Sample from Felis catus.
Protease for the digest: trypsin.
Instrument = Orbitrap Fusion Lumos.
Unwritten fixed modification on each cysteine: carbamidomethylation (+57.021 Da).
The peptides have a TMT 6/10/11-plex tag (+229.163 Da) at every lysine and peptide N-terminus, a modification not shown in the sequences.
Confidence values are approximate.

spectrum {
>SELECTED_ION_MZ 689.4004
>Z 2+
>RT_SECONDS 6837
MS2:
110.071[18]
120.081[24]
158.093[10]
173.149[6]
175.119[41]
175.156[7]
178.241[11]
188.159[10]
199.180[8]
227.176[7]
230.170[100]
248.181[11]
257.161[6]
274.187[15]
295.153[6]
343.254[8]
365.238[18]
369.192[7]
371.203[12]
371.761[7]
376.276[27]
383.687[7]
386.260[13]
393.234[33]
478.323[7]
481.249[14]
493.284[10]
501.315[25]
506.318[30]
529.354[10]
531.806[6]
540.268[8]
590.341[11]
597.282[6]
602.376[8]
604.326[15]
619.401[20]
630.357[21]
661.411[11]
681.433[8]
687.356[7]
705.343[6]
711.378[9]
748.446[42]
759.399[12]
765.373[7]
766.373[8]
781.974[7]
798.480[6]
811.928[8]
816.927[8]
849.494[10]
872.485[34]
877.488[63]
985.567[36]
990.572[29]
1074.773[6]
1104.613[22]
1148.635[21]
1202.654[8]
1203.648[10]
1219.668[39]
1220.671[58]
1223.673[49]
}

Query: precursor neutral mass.
Take the m/z, subtract 1.00728, multiply what remains by 2, and you get 1376.786 Da.

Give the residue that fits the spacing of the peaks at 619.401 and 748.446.
The gap amounts to 129.045; the matching residue is glutamate (E) at residue mass 129.043.

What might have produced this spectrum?
YIIEELNVR
Probability: 99%
Other possibilities: none

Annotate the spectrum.
y1-NH3 at 158.09 | y1 at 175.12 | int II-CO at 199.18 | int II at 227.18 | cleaved tag at 230.17 | y2-NH3 at 257.16 | y2 at 274.19 | a1 at 365.24 | y3-NH3 at 371.20 | b1 at 393.23 | a2 at 478.32 | y8²⁺ at 493.28 | y4 at 501.32 | b2 at 506.32 | b3 at 619.40 | y5 at 630.36 | b4 at 748.45 | y6 at 759.40 | a5 at 849.49 | y7 at 872.49 | b5 at 877.49 | y8 at 985.57 | b6 at 990.57 | b7 at 1104.61

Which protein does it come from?
isoleucine--tRNA ligase (IARS1, A0ABI7X2A0), residues 909 to 917.

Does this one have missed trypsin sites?
The peptide contains none.

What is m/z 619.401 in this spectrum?
m/z 619.401 corresponds to b3, i.e. the first 3 residues (YII), charge 1+.